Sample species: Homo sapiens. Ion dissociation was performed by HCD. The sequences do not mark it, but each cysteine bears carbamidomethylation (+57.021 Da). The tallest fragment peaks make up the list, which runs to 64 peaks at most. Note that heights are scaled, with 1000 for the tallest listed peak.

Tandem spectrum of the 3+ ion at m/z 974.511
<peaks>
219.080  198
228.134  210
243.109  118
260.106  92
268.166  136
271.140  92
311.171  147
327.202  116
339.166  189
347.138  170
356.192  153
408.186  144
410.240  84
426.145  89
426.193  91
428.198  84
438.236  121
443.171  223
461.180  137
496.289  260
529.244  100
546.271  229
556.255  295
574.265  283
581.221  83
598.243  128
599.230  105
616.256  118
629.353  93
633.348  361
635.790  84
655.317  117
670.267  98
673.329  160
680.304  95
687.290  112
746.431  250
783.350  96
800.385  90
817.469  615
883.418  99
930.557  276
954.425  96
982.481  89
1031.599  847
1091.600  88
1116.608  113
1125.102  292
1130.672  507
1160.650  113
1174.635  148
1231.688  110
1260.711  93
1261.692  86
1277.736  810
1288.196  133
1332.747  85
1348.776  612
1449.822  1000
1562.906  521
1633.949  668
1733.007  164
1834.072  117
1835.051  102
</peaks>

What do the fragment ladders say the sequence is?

The precursor ion (m/z 974.511, charge 3+) has a neutral mass of 2920.511 Da.

y series, reading in from the C-terminus, initial value water plus a proton (19.018):
y? 496.289: +477.271 = a stretch that the mass alone does not identify
y? 633.348: +137.059 = H
y? 746.431: +113.083 = L/I
y? 817.469: +71.038 = A
y? 930.557: +113.088 = L/I
y? 1031.599: +101.042 = T
y? 1130.672: +99.073 = V
y? 1277.736: +147.064 = F
y? 1348.776: +71.040 = A
y? 1449.822: +101.046 = T
y? 1562.906: +113.084 = L/I
y? 1633.949: +71.043 = A
y? 1733.007: +99.058 = V
y? 1834.072: +101.065 = T
From: last y ion; to: whole peptide (MH+); difference: 1087.45 = a stretch that the mass alone does not identify

Start at 1.007 (a proton) and follow the b series from the N-terminus:
b2 219.080: +218.073 = a gap that could be A + M(+15.99), or M + S
b3 347.138: +128.058 = Q
b? 461.180: +114.042 = maybe N, or G + G
b? 574.265: +113.085 = L/I
b? 673.329: +99.064 = V

Joining the ladders at b 673.329 and y 1834.072: 415.12 = a stretch that the mass alone does not identify

These singly charged ions give only part of the sequence: {218.073}Q{114.042}LV{415.12}TVALTAFVTLALH{477.271}. L is written for L/I.

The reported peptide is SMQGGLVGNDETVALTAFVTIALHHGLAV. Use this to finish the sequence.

218.073 Da is SM, whose residues add up to 218.073.
114.042 Da is GG, whose residues add up to 114.043.
415.12 Da is GNDE, whose residues add up to 415.134.
477.271 Da is HGLAV, whose residues add up to 477.270.
The peptide's calculated mass is 2920.512 Da.

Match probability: 99%
Peak identities: y5 (496.289), y6 (633.348), y7 (746.431), y8 (817.469), y9 (930.557), y10 (1031.599), y11 (1130.672), y12 (1277.736), y13 (1348.776), y14 (1449.822), y15 (1562.906), y16 (1633.949), y17 (1733.007), y18 (1834.072), y22²⁺ (1125.102), y23²⁺ (1174.635), y26²⁺ (1288.196), b2 (219.080), b3 (347.138), b5 (461.180), b6 (574.265), b7 (673.329), b5-H2O (443.171), b6-H2O (556.255), b7-H2O (655.317), a6 (546.271), internal GGL (228.134), internal QGG (243.109), internal MQ (260.106), internal VGN (271.140), internal GGLV (327.202), internal QGGL (356.192)